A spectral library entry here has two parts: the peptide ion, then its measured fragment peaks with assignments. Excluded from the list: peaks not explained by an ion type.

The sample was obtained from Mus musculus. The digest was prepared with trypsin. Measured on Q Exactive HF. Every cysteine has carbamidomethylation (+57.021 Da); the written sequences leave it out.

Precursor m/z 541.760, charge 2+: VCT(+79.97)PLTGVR
133.045 : 3 [C(cam) immonium] | 158.094 : 2 [y1-NH3] | 175.120 : 14 [y1] | 232.116 : 2 [a2] | 260.108 : 8 [b2]
415.234 : 2 [y4-NH3] | 432.259 : 29 [y4] | 545.344 : 14 [y5] | 642.397 : 100 [y6] | 725.430 : 89 [y7-H3PO4]
885.470 : 9 [y8-H3PO4]
Certainty: almost certain, 99%

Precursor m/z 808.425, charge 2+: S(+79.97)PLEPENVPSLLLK
129.105 : 4 [y1-H2O] | 130.088 : 3 [y1-NH3] | 147.115 : 3 [y1] | 167.085 : 6 [b2-H3PO4] | 183.152 : 3 [internal PL-CO]
201.127 : 2 [internal SL] | 211.147 : 3 [internal PL] | 260.202 : 4 [y2] | 265.065 : 2 [b2] | 280.168 : 87 [b3-H3PO4]
341.147 : 8 [internal PEN] | 350.154 : 2 [a3] | 360.139 : 4 [b3-H2O] | 373.287 : 3 [y3] | 378.145 : 27 [b3]
409.210 : 38 [b4-H3PO4] | 507.198 : 5 [b4] | 555.344 : 4 [y10++] | 652.453 : 3 [y6-H2O] | 670.453 : 48 [y6]
759.442 : 3 [prec-H3PO4++] | 769.524 : 3 [y7] | 848.435 : 5 [b8-H3PO4] | 883.579 : 8 [y8] | 1012.618 : 3 [y9]
1109.663 : 100 [y10] | 1220.710 : 5 [y11-H2O] | 1221.694 : 5 [y11-NH3] | 1238.703 : 12 [y11]
Certainty: almost certain, 99%

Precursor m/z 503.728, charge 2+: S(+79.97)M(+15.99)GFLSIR
120.082 : 10 [F immonium] | 175.120 : 22 [y1] | 217.066 : 6 [b2-H3PO4] | 274.087 : 19 [b3-H3PO4] | 288.205 : 5 [y2]
375.237 : 29 [y3] | 488.322 : 51 [y4] | 635.391 : 100 [y5] | 692.412 : 82 [y6]
Certainty: almost certain, 99%

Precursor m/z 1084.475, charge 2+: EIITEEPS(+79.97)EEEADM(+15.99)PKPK
129.103 : 5 [y1-H2O] | 203.104 : 4 [internal TE-CO] | 213.089 : 5 [internal TE-H2O] | 215.141 : 35 [a2] | 225.125 : 5 [b2-H2O]
226.157 : 12 [y2-H2O] | 231.100 : 14 [internal TE] | 241.084 : 3 [internal EE-H2O] | 243.136 : 31 [b2] | 244.171 : 17 [y2]
259.094 : 8 [internal EE] | 326.173 : 7 [internal ITE-H2O] | 338.209 : 8 [b3-H2O] | 342.131 : 5 [internal TEE-H2O] | 344.184 : 5 [internal ITE]
356.220 : 11 [b3] | 360.143 : 19 [internal TEE] | 439.258 : 18 [b4-H2O] | 457.270 : 9 [b4] | 469.316 : 13 [y4]
473.227 : 12 [internal ITEE] | 552.354 : 7 [y5-CH4SO] | 568.302 : 12 [b5-H2O] | 586.314 : 7 [b5] | 616.354 : 19 [y5]
629.789 : 3 [y11-H3PO4++] | 697.342 : 4 [b6-H2O] | 715.353 : 8 [b6] | 731.382 : 5 [y6] | 738.416 : 3 [y7-CH4SO]
802.414 : 10 [y7] | 931.458 : 8 [y8] | 1060.502 : 7 [y9] | 1268.572 : 5 [b11-H3PO4] | 1355.621 : 100 [y12-H3PO4]
1453.600 : 7 [y12] | 1484.666 : 16 [y13-H3PO4] | 1613.725 : 3 [y14-H3PO4] | 1714.738 : 14 [y15-H3PO4] | 1827.850 : 8 [y16-H3PO4]
Certainty: almost certain, 99%